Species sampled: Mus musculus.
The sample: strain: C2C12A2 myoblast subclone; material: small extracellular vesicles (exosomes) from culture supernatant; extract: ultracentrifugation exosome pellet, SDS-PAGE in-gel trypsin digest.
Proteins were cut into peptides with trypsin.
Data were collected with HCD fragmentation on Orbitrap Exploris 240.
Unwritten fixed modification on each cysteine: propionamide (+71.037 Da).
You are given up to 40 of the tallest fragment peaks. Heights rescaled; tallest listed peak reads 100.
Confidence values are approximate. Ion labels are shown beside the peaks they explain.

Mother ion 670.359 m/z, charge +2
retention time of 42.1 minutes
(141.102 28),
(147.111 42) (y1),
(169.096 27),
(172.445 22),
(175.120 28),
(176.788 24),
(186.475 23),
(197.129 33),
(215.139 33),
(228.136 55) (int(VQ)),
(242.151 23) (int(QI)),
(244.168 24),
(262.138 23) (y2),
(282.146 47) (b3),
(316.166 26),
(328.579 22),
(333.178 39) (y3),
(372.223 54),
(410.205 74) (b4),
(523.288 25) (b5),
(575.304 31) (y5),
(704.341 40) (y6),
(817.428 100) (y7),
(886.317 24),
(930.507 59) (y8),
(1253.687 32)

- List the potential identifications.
  (-17.03)-QAVQILEELADK
Match probability: 0.99
Other candidates: none

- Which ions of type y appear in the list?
  y1, y2, y3, y5, y6, y7 and y8.

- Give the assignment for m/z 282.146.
  What appears at m/z 282.146 is b3, namely the first 3 residues (QAV), charge 1+.